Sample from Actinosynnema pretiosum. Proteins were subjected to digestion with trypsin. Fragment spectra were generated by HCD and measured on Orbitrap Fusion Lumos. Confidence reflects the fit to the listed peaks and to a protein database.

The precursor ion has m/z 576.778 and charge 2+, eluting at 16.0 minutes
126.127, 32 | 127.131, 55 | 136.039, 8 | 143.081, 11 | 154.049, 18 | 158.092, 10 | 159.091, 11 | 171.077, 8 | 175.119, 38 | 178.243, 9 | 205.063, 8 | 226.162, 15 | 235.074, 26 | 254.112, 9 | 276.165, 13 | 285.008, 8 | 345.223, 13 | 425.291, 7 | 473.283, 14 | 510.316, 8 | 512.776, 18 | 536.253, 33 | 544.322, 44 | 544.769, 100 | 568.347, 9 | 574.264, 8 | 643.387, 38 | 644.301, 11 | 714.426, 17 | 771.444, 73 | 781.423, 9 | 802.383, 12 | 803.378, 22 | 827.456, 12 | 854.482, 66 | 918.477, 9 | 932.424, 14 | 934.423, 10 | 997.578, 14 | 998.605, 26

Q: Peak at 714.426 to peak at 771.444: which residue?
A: The interval measures 57.018 and matches glycine (G), residue mass 57.021.

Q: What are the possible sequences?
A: SM[+15.9949]M[+15.9949]GAVAQAVR
Match confidence: 99%
Next best: none found

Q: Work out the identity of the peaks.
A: 771.444 y8 | 854.482 y9-CH4SO | 544.322 y5 | 643.387 y6 | 175.119 y1 | 235.074 b2 | 714.426 y7 | 473.283 y4 | 345.223 y3 | 158.092 y1-NH3 | 918.477 y9 | 171.077 b2-CH4SO

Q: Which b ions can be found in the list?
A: b2.

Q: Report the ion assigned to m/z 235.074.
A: For m/z 235.074, the assignment is b2: the first 2 residues (SM), charge 1+.

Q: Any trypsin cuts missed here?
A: Missed cleavages: none.

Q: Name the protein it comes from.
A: Cytokinin riboside 5'-monophosphate phosphoribohydrolase (KCV87_16705, A0AA45LC06), residues 46 to 56.